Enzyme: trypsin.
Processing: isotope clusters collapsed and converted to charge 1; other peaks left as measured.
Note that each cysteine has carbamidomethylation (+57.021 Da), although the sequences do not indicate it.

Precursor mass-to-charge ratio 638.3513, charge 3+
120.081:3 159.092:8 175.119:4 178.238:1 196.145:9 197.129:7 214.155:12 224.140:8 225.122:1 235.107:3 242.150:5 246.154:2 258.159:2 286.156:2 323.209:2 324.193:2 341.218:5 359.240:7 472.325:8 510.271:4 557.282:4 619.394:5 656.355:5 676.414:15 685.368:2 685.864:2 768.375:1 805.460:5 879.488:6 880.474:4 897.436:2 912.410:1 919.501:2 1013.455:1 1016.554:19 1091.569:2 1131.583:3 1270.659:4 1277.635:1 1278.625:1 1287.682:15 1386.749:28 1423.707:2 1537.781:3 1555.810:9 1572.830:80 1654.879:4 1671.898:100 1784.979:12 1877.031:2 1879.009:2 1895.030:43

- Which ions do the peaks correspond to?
  y_1 +R 175.12 | y_2 +A 246.15 | y_3 +L 359.24 | y_4 +I 472.33 | y_5 +F 619.39 | y_6 +G 676.41 | y_7 +E 805.46 | y_8 +N 919.50 | y_9 +P 1016.55 | y_10 +D 1131.58 | y_11 +R 1287.68 | y_12 +V 1386.75 | y_13 +W 1572.83 | y_14 +V 1671.90 | y_15 +L 1784.98 | b_2 +QL 242.15 | b_3 +V 341.22 | y_11-NH3 1270.66 | y_12-NH3^2 685.37 | y_13-NH3 1555.81 | y_14-NH3 1654.88 | b_2-H2O 224.14 | b_2-NH3 225.12 | b_3-H2O 323.21 | b_3-NH3 324.19 | b_4-NH3 510.27 | b_7-H2O 879.49 | b_7-NH3 880.47 | b_9-NH3 1091.57 | b_11-NH3 1277.64 | b_12-H2O 1423.71 | b_13-NH3 1537.78 | a_2 214.16 | int VW-CO 258.16 | int VW 286.16 | int WVRD 557.28 | imm F 120.08 | imm W 159.09 | y_12-NH3^2 M+1 685.86

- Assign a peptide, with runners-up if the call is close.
  - QLVWVRDPNEGFILAR [very strong, 99%]

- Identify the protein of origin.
  Myosin heavy chain 95F isoform X1 (LOC118268178, A0A9R0D2Z9, Spodoptera frugiperda), residues 6 to 21 (not unique: other genes encoding it, 2).

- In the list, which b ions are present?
  b2 and b3.